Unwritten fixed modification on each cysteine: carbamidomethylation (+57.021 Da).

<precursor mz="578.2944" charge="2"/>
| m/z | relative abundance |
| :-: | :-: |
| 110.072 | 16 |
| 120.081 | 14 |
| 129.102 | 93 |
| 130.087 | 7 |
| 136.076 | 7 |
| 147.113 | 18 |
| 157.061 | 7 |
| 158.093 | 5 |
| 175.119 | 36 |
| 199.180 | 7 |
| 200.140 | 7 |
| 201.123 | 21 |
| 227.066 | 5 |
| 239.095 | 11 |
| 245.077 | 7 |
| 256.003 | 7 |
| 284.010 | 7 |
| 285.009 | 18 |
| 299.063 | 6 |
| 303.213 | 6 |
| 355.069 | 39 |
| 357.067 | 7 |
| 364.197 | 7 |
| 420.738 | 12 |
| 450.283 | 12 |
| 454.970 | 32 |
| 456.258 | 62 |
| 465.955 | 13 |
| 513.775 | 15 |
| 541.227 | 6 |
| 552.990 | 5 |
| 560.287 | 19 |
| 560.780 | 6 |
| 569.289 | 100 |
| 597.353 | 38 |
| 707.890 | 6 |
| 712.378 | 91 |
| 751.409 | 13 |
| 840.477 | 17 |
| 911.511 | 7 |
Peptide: EDAKDFFKR (confidence 99%)
Mods: none | Calculated monoisotopic mass: 1154.5720 Da | Source protein: Prefoldin subunit 5 (PFDN5, Q99471) | Residues: 97-105 | Observed mass: 1154.574 Da | Order taken from the database: none
Peak identities:
175.119 y1+
303.213 y2+
450.283 y3+
597.353 y4+
712.378 y5+
840.477 y6+
420.738 y6++
911.511 y7+
456.258 y7++
513.775 y8++
245.077 b2+
158.093 y1-NH3+
227.066 b2-H2O+
541.227 b5-H2O+
569.289 p-H2O++
200.140 AK internal
120.081 imm. F

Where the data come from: This sample is of Homo sapiens origin. The peptide ions were fragmented by HCD.